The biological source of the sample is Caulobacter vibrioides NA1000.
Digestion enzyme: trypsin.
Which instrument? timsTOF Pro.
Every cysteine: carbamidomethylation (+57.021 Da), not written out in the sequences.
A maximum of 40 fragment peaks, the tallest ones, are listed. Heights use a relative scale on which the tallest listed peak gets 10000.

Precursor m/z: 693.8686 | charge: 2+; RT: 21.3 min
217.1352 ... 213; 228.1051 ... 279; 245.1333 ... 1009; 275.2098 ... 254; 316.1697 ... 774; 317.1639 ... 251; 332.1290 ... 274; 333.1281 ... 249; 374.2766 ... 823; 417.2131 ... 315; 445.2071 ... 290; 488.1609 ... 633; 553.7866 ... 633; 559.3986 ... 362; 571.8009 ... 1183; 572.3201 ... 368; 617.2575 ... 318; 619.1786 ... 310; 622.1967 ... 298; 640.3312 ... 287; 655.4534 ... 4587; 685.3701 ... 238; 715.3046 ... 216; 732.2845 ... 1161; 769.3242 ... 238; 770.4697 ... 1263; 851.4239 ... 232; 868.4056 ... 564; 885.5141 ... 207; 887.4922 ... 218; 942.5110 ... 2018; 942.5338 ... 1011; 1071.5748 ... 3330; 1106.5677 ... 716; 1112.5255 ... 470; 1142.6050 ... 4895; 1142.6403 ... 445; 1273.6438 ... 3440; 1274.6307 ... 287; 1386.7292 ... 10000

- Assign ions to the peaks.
  275.2098 = y2+; 374.2766 = y3+; 655.4534 = y6+; 770.4697 = y7+; 885.5141 = y8+; 942.5338 = y9+; 1071.5748 = y10+; 1142.6050 = y11+; 571.8009 = y11++; 1273.6438 = y12+; 245.1333 = b2+; 316.1697 = b3+; 445.2071 = b4+; 617.2575 = b6+; 732.2845 = b7+; 1112.5255 = b11+; 217.1352 = a2+; 1386.7292 = prec+; 332.1290 = MAE internal

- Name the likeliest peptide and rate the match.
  {"IMAEGDDPALVKK": 0.99}